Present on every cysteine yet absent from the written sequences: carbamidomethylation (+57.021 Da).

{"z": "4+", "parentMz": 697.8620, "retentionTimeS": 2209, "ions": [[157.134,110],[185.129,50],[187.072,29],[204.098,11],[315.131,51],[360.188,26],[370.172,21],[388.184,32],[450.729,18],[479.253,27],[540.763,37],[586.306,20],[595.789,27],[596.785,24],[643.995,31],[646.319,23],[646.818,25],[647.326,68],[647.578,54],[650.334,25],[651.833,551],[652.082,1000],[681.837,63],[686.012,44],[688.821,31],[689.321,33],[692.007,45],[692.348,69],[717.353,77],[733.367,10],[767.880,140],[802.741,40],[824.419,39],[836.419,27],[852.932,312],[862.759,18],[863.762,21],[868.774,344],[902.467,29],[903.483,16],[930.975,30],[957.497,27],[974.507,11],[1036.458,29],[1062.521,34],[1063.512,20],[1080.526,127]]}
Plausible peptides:
  AIPTTGRGSSGVGLTAAVTTDQETGERR (prob. 99%)
PTMs: none; Elemental formula: C113H194N38O44; Calculated mass: 2787.4111 Da; Error: +2.8 ppm; Share of listed intensity explained: 75%; Backbone bonds with an ion: 13 of 27; Species: Homo sapiens; Precursor neutral mass: 2787.419 Da
Fragment matches:
157.13 a2
185.13 b2
596.79 y10 2+
646.32 y11 2+
646.82 y11 2+ M+1
651.83 y26 4+
652.08 y26 4+ M+1
681.84 y12 2+
717.35 y13 2+
767.88 y14 2+
802.74 y24 3+
824.42 y15 2+
836.42 y25 3+
852.93 y16 2+
868.77 y26 3+
902.47 y17 2+
930.98 y18 2+
957.50 b21 2+

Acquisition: The sample comes from Homo sapiens. Enzymatic digestion was performed using trypsin. Fragmentation used: HCD.